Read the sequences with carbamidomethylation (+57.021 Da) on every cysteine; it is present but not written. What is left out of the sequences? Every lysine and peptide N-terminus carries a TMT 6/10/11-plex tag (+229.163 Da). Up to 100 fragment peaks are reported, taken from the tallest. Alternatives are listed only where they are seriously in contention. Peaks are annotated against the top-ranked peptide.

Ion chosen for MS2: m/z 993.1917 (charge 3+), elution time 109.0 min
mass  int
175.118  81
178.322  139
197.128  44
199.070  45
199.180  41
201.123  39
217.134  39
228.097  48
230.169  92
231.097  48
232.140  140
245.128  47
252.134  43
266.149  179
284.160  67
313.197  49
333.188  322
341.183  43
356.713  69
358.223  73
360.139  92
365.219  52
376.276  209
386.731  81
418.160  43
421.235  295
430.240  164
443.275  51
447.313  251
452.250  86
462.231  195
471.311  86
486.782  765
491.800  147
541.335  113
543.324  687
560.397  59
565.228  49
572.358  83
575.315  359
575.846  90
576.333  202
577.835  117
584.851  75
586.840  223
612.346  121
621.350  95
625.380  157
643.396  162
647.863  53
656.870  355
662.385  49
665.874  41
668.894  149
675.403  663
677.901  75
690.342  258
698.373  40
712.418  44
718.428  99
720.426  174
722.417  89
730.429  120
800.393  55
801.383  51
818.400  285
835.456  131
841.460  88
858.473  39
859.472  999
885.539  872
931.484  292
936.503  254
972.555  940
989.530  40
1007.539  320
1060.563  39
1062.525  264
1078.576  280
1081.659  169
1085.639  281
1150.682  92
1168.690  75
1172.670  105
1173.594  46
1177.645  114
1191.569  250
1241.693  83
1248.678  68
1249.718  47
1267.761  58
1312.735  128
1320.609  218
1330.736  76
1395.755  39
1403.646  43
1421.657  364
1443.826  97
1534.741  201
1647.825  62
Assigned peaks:
y1: 175.12
int LS: 201.12
cleaved tag: 230.17
int TE: 231.10
y2: 232.14
y3: 333.19
int TEE: 360.14
y4: 462.23
b2: 471.31
b3: 572.36
y5: 575.32
b4: 643.40
y6: 690.34
b5-18: 712.42
b5: 730.43
y7-18: 800.39
y7: 818.40
b6-18: 841.46
b6: 859.47
y8: 931.48
b7: 972.56
y9: 1062.53
b8: 1085.64
b9: 1172.67
y10: 1191.57
b10-18: 1241.69
b11-18: 1312.74
y11: 1320.61
b11: 1330.74
y12-18: 1403.65
y12: 1421.66
b12: 1443.83
y13: 1534.74
y14: 1647.83
Potential peptides:
#1 QITASELLSSAIITEEMLQDLETGR: 99%
Monoisotopic mass: 2976.5528 Da
Explained intensity: 42%
Bond coverage: 22 of 24
Observed mass: 2976.553 Da
Order not shown by the fragments: Q1-I2, S10-A11
Probable second peptide in the scan: AQFVPLPVSVSVEFAVAATDCIAK (3+), giving y1 376.28, y2 447.31, y3 560.40, b3 576.33, b4 675.40, y4 720.43, y5 835.46, b6 885.54, y6 936.50, y7 1007.54, y8 1078.58, b8 1081.66, b9 1168.69, y9 1177.65, y10 1248.68, b10 1267.76, y11 1395.76

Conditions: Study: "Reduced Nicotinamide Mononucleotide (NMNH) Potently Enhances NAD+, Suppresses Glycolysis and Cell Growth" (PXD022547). In terms of species, the sample is from Homo sapiens. The sample: material: cultured cells. The proteins underwent trypsin digestion. Recorded with HCD fragmentation (instrument: Orbitrap Fusion Lumos).